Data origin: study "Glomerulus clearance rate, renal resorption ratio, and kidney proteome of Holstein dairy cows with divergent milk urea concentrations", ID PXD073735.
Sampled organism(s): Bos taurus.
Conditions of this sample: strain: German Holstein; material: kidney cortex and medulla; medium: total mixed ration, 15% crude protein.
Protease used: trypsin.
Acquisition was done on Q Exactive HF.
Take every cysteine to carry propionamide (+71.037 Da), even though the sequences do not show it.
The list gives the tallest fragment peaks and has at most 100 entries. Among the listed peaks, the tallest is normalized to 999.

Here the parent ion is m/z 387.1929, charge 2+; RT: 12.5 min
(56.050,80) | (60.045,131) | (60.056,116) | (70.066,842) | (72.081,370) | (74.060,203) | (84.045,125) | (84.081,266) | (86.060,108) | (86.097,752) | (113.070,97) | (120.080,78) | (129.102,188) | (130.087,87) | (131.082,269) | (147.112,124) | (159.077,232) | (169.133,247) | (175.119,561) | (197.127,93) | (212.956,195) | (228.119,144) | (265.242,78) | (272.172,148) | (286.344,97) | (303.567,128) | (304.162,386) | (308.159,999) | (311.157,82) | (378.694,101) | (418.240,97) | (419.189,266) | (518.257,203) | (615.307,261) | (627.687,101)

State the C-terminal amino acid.
Arginine, symbol R.

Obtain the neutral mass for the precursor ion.
M = (m/z − 1.00728) × 2 = 772.371 Da.

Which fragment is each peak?
175.119 y1, 304.162 y2, 419.189 y3, 518.257 y4, 615.307 y5, 308.159 y5(2+), 159.077 b2, 131.082 a2, 169.133 internal-PV-28, 197.127 internal-PV, 70.066 P immonium, 72.081 V immonium, 74.060 T immonium, 84.045 E-18 immonium

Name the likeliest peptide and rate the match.
GTPVDER
Match confidence: 0.98